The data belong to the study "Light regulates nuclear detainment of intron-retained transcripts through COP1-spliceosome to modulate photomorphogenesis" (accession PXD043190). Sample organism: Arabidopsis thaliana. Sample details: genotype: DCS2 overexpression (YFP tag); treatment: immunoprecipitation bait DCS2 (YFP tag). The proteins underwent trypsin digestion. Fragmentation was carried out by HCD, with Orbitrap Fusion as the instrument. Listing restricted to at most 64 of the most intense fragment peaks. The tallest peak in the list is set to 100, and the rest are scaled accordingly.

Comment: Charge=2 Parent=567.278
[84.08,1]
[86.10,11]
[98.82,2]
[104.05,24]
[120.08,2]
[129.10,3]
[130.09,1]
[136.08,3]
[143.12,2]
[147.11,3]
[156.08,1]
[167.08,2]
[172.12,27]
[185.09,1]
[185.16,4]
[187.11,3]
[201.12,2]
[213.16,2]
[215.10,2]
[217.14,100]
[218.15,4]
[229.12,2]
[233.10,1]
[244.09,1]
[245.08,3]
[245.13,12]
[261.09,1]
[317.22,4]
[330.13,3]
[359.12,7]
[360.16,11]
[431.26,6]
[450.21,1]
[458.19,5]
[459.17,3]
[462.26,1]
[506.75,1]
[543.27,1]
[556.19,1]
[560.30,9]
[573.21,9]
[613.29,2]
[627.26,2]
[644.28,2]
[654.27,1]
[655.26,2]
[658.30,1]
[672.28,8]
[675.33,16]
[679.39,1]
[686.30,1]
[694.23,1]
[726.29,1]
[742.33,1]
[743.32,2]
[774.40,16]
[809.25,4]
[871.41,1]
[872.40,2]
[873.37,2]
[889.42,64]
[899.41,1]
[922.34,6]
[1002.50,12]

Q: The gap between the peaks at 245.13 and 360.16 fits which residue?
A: The residue matching the gap of 115.03 is aspartate (D), residue mass 115.03.

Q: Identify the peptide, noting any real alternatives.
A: MIDVDENVAK - 99%

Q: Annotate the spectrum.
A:
147.11	y1 +K
218.15	y2 +A
317.22	y3 +V
431.26	y4 +N
560.30	y5 +E
675.33	y6 +D
774.40	y7 +V
889.42	y8 +D
1002.50	y9 +I
245.13	b2 +MI
360.16	b3 +D
129.10	y1-H2O
130.09	y1-NH3
201.12	y2-NH3
543.27	y5-NH3
658.30	y6-NH3
871.41	y8-H2O
872.40	y8-NH3
217.14	a2
187.11	DV-CO internal
215.10	DV internal
229.12	ID internal
244.09	EN internal
245.08	DE internal
330.13	DVD internal
359.12	DEN internal
458.19	VDEN internal
459.17	DVDE internal
84.08	imm. K-NH3
86.10	imm. L/I
104.05	imm. M